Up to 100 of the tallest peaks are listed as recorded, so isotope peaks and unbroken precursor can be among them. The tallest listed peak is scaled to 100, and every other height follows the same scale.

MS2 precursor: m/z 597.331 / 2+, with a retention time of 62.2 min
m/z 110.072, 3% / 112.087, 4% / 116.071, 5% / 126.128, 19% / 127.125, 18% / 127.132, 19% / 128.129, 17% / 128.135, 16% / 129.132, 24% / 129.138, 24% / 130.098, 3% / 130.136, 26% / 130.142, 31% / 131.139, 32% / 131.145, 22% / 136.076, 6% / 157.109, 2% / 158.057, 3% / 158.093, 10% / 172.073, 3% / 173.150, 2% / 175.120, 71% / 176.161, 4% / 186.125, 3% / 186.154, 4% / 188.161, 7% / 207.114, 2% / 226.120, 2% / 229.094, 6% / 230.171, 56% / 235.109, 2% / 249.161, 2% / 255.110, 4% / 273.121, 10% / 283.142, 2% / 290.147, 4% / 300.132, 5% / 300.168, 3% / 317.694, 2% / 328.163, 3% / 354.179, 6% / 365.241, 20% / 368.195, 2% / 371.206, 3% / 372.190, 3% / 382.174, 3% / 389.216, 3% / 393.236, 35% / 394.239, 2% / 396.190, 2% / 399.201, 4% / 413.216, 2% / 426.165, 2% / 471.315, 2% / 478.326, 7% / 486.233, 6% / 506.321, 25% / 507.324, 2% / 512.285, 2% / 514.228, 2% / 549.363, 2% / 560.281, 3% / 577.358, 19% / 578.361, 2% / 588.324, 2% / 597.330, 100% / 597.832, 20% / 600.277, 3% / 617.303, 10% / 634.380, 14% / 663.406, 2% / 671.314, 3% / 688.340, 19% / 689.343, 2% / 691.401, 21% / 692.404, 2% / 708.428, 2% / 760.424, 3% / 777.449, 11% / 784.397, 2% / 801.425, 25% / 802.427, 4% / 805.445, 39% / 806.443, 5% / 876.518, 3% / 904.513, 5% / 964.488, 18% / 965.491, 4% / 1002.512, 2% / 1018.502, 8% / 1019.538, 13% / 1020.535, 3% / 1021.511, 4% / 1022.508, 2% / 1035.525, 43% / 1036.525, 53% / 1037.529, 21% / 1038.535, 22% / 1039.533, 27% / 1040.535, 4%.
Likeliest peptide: [TMT6plex]-YLAGGNVDR
Posterior probability: 99%
Molecular formula: C49[13C]4H85N14[15N]O16
Theoretical neutral mass: 1192.6403 Da
Intensity explained: 75%
Bond coverage: 8 of 8
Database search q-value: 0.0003
Source protein: Flotillin-like protein FloA (floA, B8FYJ9)
Organism: Desulfitobacterium hafniense
Peptide ends: one end was not made by the enzyme
Residues whose order the peaks leave open: none
Fragment matches: R-NH3 immonium = 112.087 | reporter ion = 126.128 | reporter ion = 127.125 | reporter ion = 127.132 | reporter ion = 128.129 | reporter ion = 128.135 | reporter ion = 129.132 | reporter ion = 129.138 | reporter ion = 130.136 | reporter ion = 130.142 | reporter ion = 131.139 | reporter ion = 131.145 | Y immonium = 136.076 | y1-H2O = 157.109 | y1-NH3 = 158.093 | GN internal = 172.073 | y1 = 175.120 | GGN internal = 229.094 | cleaved tag = 230.171 | y2-NH3 = 273.121 | y2 = 290.147 | AGGN internal = 300.132 | GGNV internal = 328.163 | a1 = 365.241 | y3-H2O = 371.206 | y3-NH3 = 372.190 | y3 = 389.216 | b1 = 393.236 | b1 isotope = 394.239 | a2 = 478.326 | y4-NH3 = 486.233 | b2 = 506.321 | b2 isotope = 507.324 | a3 = 549.363 | y5 = 560.281 | b3 = 577.358 | b3 isotope = 578.361 | prec-H2O++ = 588.324 | prec++ = 597.330 | prec++ isotope = 597.832 | y6-NH3 = 600.277 | y6 = 617.303 | b4 = 634.380 | a5 = 663.406 | y7-NH3 = 671.314 | y7 = 688.340 | y7 isotope = 689.343 | b5 = 691.401 | b5 isotope = 692.404 | a6 = 777.449 | y8-NH3 = 784.397 | y8 = 801.425 | y8 isotope = 802.427 | b6 = 805.445 | b6 isotope = 806.443 | a7 = 876.518 | b7 = 904.513 | b8-NH3 = 1002.512 | b8 = 1019.538 | b8 isotope = 1020.535

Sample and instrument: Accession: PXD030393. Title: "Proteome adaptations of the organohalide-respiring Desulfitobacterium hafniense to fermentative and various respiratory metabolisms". The sample originates from Desulfitobacterium hafniense DCB-2. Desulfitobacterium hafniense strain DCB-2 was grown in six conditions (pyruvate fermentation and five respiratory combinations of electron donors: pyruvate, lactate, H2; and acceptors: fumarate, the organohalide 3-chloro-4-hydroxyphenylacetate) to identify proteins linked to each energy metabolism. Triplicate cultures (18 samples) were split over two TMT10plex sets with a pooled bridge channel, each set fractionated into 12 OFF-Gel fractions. Experimental condition: strain: DCB-2; material: cells; extract: OFF-Gel peptide fraction; fraction: 05. Protease: trypsin. The instrument was Orbitrap Fusion Lumos, and the fragmentation method was HCD.